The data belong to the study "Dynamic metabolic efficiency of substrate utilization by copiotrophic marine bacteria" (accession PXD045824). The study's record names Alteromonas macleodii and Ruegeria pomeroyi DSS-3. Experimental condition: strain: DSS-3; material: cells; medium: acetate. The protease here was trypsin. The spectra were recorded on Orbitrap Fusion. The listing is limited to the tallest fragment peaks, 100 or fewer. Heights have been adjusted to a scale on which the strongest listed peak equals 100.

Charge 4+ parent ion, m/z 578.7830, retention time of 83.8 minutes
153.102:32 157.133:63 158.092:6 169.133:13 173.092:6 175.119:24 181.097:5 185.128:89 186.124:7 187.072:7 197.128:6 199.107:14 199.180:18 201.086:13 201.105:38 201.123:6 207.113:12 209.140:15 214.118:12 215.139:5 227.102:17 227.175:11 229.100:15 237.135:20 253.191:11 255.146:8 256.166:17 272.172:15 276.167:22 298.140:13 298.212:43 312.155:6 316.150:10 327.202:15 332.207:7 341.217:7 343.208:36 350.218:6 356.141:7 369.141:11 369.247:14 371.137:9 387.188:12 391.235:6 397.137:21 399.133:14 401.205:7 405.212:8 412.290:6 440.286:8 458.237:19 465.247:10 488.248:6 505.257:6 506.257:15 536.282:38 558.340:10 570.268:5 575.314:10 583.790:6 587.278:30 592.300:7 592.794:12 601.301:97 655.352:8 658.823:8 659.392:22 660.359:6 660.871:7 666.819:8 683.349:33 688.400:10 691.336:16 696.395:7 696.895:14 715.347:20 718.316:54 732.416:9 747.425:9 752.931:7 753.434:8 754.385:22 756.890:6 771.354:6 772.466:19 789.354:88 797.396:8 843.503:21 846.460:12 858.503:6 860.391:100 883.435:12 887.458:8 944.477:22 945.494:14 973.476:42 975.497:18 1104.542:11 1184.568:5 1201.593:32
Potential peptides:
- HVIDAFAEPMPEENGQRPFK (near certain)
Theoretical neutral mass: 2311.1056 Da
Precursor error: -1.1 ppm
Cleavages seen: 14 of 19
Protein's organism: Ruegeria pomeroyi
Stretches of unproven order: H1-V2, G15-R17, P18-K20
Labelled peaks:
y3 +PFK: 391.235
y6 +GQR: 732.416
y7 +N: 846.460
y8 +E: 975.497
y8^2: 488.248
y9 +E: 1104.542
y10 +P: 1201.593
y10^2: 601.301
y10^3: 401.205
y11^2 +M: 666.819
y12^2 +P: 715.347
b2 +HV: 237.135
b3 +I: 350.218
b4 +D: 465.247
b5 +A: 536.282
b6 +F: 683.349
b7 +A: 754.385
b8 +E: 883.435
y10-17: 1184.568
y10-18^2: 592.300
y10-17^2: 592.794
y13-17^2: 771.354
b3-18: 332.207
a2: 209.140
a6: 655.352
int AEP: 298.140